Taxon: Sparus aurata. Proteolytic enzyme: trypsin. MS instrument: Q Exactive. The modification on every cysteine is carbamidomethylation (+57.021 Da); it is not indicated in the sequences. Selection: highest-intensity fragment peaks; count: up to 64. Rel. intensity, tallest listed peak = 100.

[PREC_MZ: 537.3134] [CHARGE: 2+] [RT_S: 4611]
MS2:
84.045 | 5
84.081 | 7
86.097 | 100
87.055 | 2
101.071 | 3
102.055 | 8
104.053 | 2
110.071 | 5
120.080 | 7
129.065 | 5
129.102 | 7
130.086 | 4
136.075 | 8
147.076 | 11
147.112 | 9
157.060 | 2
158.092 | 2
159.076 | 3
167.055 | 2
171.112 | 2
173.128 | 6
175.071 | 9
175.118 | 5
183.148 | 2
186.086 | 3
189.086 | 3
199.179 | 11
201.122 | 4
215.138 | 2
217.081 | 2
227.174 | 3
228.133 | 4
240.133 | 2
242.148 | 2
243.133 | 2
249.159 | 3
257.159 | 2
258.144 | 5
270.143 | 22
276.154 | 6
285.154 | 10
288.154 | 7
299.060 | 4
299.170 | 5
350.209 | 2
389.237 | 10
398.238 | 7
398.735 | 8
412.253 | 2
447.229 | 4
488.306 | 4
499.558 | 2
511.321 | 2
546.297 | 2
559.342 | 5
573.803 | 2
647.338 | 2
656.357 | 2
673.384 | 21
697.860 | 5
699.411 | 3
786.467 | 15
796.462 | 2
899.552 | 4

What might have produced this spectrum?
1) SSLINAVIEK | high

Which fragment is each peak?
imm(L/I) (86.097), b3-H2O (270.143), y6 (673.384), y7 (786.467), internal LI-CO (199.179), a2 (147.076), internal NAV (285.154), y3 (389.237), b2 (175.071), y1 (147.112), imm(E) (102.055), y1-H2O (129.102), imm(K-NH3) (84.081), b3 (288.154), internal INAV (398.238), internal SL-CO (173.128), y2 (276.154), y2-H2O (258.144), internal INA (299.170), y5 (559.342), imm(E-H2O) (84.045), internal IN (228.133), y4 (488.306), internal SL (201.122), y8 (899.552), y1-NH3 (130.086), internal NA (186.086), internal LI (227.174), internal IE-CO (215.138), internal LINA (412.253), b2-H2O (157.060), internal AV (171.112), internal NA-CO (158.092), imm(N) (87.055), internal IE (243.133), y6-NH3 (656.357)

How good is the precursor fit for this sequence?
Theory gives m/z 537.3137; the error is then -0.5 ppm.

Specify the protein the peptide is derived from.
Nuclear GTPase SLIP-GC-like (LOC115575308, A0A671XZ07), residues 188 to 197.

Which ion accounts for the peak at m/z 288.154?
m/z 288.154 is identified as b3, representing the first 3 residues (SSL), charge 1+.